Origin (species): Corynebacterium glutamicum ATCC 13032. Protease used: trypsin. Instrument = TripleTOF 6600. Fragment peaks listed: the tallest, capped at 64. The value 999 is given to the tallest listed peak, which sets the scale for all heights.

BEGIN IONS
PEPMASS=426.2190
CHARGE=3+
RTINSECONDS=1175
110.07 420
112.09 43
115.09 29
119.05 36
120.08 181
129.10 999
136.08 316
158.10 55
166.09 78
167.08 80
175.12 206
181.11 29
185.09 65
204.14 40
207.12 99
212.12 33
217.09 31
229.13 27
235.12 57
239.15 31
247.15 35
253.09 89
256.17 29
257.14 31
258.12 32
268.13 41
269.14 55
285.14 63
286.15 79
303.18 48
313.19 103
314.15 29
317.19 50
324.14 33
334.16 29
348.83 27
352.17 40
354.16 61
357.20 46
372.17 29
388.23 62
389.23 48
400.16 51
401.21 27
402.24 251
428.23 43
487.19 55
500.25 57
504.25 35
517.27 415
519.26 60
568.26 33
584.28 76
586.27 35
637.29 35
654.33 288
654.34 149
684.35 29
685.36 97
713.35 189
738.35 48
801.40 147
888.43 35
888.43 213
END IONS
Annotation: 175.12 = y1, 303.18 = y2, 402.24 = y3, 517.27 = y4, 654.34 = y5, 801.40 = y6, 401.21 = y6²⁺, 888.43 = y7, 389.23 = b3, 158.10 = y1-NH3, 286.15 = y2-NH3, 500.25 = y4-NH3, 637.29 = y5-NH3, 167.08 = int PS-H2O, 185.09 = int PS, 253.09 = int HD, 257.14 = int FH-CO, 285.14 = int FH, 372.17 = int SFH, 400.16 = int FHD, 487.19 = int SFHD, 110.07 = immonium H, 112.09 = immonium R-NH3, 120.08 = immonium F, 136.08 = immonium Y
Candidate sequences:
1. YKPSFHDVQR | 0.98
Molecular formula: C58H85N17O16 | Theoretical neutral mass: 1275.6360 Da | Error: -0.7 ppm | Intensity explained: 50% | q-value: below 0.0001 | Measured neutral mass: 1275.635 Da | Order not fixed by the main ion series: Y1-P3